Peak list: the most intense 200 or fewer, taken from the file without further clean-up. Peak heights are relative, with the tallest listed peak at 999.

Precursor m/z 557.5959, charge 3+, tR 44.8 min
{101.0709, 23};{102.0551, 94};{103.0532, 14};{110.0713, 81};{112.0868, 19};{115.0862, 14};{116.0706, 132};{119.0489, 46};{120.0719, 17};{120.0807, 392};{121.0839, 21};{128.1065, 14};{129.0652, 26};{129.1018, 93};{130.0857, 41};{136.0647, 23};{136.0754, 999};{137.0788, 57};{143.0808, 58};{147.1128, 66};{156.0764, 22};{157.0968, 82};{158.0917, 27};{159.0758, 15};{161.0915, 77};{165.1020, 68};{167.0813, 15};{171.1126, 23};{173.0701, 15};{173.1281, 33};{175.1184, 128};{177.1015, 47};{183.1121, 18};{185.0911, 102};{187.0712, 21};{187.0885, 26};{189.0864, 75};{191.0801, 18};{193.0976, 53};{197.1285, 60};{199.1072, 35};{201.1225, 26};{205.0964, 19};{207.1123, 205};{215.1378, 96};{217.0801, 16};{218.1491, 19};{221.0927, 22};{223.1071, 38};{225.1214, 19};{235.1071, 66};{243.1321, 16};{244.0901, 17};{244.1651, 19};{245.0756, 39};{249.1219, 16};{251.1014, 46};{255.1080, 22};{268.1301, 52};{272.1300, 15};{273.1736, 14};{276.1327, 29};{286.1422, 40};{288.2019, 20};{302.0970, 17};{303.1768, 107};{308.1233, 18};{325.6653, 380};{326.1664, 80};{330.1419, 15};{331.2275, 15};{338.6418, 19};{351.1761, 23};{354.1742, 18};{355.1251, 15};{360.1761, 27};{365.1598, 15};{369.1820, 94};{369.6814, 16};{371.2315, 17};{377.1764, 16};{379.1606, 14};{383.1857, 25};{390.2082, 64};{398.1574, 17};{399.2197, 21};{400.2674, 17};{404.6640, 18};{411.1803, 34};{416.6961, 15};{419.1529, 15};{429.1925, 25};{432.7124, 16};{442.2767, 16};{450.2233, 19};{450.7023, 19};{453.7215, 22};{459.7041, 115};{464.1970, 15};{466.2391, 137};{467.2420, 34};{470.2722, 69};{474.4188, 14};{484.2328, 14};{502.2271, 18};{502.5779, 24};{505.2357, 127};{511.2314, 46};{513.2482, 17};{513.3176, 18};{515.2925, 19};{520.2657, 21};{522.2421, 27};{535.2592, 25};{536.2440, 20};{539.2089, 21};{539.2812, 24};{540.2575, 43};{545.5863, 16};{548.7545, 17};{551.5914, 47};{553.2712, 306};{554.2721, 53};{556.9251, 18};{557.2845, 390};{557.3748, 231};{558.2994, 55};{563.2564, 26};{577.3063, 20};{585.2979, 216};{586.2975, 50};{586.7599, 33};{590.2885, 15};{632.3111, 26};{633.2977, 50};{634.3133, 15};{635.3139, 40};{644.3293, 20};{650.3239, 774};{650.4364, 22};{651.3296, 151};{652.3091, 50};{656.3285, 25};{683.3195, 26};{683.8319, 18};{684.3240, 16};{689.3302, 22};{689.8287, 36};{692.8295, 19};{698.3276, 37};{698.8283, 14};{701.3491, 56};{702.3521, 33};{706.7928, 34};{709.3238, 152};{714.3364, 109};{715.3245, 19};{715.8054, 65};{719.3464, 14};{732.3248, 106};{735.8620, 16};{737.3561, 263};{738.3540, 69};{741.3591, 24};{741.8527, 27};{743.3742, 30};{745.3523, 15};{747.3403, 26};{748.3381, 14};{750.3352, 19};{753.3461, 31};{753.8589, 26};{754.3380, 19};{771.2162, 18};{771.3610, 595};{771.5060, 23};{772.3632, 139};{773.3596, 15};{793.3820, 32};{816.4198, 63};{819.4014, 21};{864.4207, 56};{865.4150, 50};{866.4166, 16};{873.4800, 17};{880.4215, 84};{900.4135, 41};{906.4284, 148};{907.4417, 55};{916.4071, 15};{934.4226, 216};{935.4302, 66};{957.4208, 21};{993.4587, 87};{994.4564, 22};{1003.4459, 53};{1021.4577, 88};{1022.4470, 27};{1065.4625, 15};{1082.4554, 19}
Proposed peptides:
1. DRVVDEGYSPSYGAR, probability 0.99
Calculated mass: 1669.7696 Da
Matched intensity: 55%
Bonds covered: 10 of 14
Neutral mass: 1669.766 Da
Stretches of unproven order: D1-V4, G13-A14
What each peak is: 175.12 y(1), 303.18 y(3), 466.24 y(4), 553.27 y(5), 650.32 y(6), 325.67 y(6)++, 737.36 y(7), 369.18 y(7)++, 900.41 y(8), 470.27 b(4), 585.30 b(5), 714.34 b(6), 771.36 b(7), 934.42 b(8), 1021.46 b(9), 511.23 b(9)++, 158.09 y(1)-NH3, 535.26 y(5)-H2O, 536.24 y(5)-NH3, 632.31 y(6)-H2O, 633.30 y(6)-NH3, 719.35 y(7)-H2O, 360.18 y(7)-H2O++, 255.11 b(2)-NH3, 354.17 b(3)-NH3, 177.10 b(3)-H2O++, 753.35 b(7)-H2O, 754.34 b(7)-NH3, 377.18 b(7)-H2O++, 916.41 b(8)-H2O, 1003.45 b(9)-H2O, 502.23 b(9)-H2O++, 442.28 a(4), 906.43 a(8), 993.46 a(9), 551.59 p-H2O+++, 101.07 int. GA-CO, 129.07 int. GA, 157.10 int. SP-CO, 159.08 int. EG-CO, 167.08 int. SP-H2O, 185.09 int. SP, 187.07 int. EG, 193.10 int. GY-CO, 217.08 int. DE-CO, 221.09 int. GY, 223.11 int. YS-CO, 245.08 int. DE, 251.10 int. YS, 302.10 int. DEG, 308.12 int. GYS, 379.16 int. SYGA, 102.06 imm E, 112.09 imm R-NH3, 136.08 imm Y, 137.08 imm Y iso1, 326.17 y(6)++ iso1, 369.68 y(7)++ iso1, 467.24 y(4) iso1, 554.27 y(5) iso1, 586.30 b(5) iso1, 651.33 y(6) iso1, 738.35 y(7) iso1, 772.36 b(7) iso1, 773.36 b(7) iso2, 935.43 b(8) iso1, 994.46 a(9) iso1

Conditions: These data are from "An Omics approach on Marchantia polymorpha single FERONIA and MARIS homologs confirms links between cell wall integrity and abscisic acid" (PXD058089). Sample origin: Marchantia polymorpha. The sample: run type: fraction series; material: thallus with rhizoids; pooled conditions: Tak-1, Tak-2, Mpfer-1, Mpmri-1; extract: strong cation exchange fractionation; fraction: SCX fraction 8. The digesting enzyme was trypsin. Peptides were fragmented with HCD and the spectra were recorded on Q Exactive Plus.